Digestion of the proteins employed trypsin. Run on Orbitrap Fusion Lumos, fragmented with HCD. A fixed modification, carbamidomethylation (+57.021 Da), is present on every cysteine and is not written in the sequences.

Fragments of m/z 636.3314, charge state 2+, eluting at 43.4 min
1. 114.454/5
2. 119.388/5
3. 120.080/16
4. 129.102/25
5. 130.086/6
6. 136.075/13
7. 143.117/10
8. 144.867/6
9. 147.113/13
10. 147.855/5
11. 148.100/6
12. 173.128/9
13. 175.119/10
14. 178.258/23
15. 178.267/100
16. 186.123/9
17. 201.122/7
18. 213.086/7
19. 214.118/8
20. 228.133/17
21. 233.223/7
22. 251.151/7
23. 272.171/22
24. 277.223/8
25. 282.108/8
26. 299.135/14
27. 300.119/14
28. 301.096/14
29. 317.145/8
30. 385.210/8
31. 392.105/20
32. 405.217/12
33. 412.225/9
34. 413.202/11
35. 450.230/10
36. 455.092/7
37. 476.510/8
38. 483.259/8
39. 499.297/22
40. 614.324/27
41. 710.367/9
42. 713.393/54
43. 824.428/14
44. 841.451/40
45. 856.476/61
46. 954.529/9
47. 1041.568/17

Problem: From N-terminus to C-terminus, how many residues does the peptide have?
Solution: 11 residues in total.

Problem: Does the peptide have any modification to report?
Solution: None to report.

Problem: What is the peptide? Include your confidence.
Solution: ETSLQVDNLPR (confidence 0.99)

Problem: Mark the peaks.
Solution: 175.119 is y1, 213.086 is b2-H2O, 272.171 is y2, 300.119 is b3-H2O, 412.225 is y7-H2O++, 413.202 is b4-H2O, 499.297 is y4, 614.324 is y5, 713.393 is y6, 824.428 is y7-NH3, 841.451 is y7, 954.529 is y8, 1041.568 is y9